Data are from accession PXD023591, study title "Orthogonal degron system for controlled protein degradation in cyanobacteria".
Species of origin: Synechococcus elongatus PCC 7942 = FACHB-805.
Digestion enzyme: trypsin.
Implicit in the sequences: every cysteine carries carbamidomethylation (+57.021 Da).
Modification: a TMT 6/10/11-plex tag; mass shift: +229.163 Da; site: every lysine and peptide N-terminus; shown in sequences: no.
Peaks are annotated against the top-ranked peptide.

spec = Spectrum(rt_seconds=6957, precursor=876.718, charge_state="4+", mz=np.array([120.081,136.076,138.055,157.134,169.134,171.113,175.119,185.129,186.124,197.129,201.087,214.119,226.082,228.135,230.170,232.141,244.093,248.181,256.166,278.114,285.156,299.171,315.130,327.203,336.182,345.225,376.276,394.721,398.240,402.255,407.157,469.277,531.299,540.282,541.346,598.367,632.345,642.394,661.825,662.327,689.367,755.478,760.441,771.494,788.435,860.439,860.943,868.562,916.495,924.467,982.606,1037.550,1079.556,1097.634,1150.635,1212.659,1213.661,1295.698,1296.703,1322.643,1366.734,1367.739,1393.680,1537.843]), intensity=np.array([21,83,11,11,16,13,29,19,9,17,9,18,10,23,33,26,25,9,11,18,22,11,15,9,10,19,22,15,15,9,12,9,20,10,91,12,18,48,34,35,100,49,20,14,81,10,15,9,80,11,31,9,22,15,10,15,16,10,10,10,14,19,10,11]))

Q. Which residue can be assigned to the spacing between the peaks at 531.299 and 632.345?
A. Observed 101.046, residue mass 101.048, matched to threonine (T).

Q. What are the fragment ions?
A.
y1: 175.119
y2: 232.141
y3: 345.225
y5: 541.346
y6: 642.394
y7: 755.478
y8: 868.562
y10: 982.606
y11: 1097.634
y12: 1212.659
b2: 402.255
b3: 531.299
b4: 632.345
b5: 689.367
b6: 788.435
b7: 916.495
b8: 1079.556
b10: 1322.643
b11: 1393.680
y13-CH4SO: 1295.698
y14-CH4SO: 1366.734
a6: 760.441
int AI-CO: 157.134
int PV-CO: 169.134
int VA: 171.113
int AI: 185.129
int NV-CO: 186.124
int PV: 197.129
int EA: 201.087
int NV: 214.119
int NE-H2O: 226.082
int VQ: 228.135
int NE: 244.093
int AIA: 256.166
int YN: 278.114
int GVQ: 285.156
int AIN: 299.171
int NEA: 315.130
int INV: 327.203
int AINV: 398.240
int YNE: 407.157
imm Y: 136.076
tag ion: 230.170
y12 M+1: 1213.661
y13-CH4SO M+1: 1296.703
y14-CH4SO M+1: 1367.739

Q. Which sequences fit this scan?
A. ATETGVQYNEAINVAIAVAM(+15.99)DDGGLLTPVLGR (prob. 99%)

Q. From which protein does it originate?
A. Dihydrolipoamide acetyltransferase component of pyruvate dehydrogenase complex (Synpcc7942_1068, Q31PC1), residues 281 to 312.